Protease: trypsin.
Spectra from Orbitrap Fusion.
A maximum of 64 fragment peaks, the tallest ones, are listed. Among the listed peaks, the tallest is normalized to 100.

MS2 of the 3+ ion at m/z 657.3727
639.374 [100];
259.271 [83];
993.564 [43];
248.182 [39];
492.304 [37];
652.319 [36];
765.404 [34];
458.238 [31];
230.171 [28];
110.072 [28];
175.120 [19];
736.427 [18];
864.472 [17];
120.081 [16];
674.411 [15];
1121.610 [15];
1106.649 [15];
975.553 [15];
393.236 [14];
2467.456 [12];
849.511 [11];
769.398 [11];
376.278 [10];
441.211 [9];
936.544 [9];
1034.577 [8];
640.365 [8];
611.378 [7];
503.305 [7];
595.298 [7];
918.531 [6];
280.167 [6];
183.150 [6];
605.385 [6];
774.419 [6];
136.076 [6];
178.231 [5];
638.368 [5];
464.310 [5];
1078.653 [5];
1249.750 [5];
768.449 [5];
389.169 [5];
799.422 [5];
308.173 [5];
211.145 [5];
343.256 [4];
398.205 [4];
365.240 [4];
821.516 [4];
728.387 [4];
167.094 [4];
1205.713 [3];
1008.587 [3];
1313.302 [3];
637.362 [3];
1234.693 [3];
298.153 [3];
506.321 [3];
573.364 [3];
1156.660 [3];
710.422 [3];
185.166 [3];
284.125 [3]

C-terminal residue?
Arginine (R)

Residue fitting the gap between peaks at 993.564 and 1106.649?
A difference of 113.085 is observed; it matches leucine or isoleucine (L/I), residue mass 113.084.

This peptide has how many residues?
Its length is 16 residues.

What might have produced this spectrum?
[TMT6plex]-YVFPLSGLVIGHPADR (99%)

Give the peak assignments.
110.072 → immonium H
120.081 → immonium F
136.076 → immonium Y
175.120 → y(1)+
183.150 → int(PL-CO)
211.145 → int(PL)
230.171 → intact tag
284.125 → int(PAD)
298.153 → y(5)++
308.173 → int(IGH)
365.240 → a(1)+
393.236 → b(1)+
441.211 → y(4)-NH3+
458.238 → y(4)+
464.310 → a(2)+
492.304 → b(2)+
595.298 → y(5)+
611.378 → a(3)+
639.374 → b(3)+
652.319 → y(6)+
736.427 → b(4)+
765.404 → y(7)+
821.516 → a(5)+
849.511 → b(5)+
864.472 → y(8)+
918.531 → b(6)-H2O+
936.544 → b(6)+
975.553 → b(7)-H2O+
993.564 → b(7)+
1034.577 → y(10)+
1078.653 → a(8)+
1106.649 → b(8)+
1121.610 → y(11)+
1205.713 → b(9)+
1234.693 → y(12)+

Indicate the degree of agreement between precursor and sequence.
Calculation gives m/z 657.3736, hence an error of -1.3 ppm.

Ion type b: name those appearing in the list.
b1, b2, b3, b4, b5, b6, b7, b8 and b9.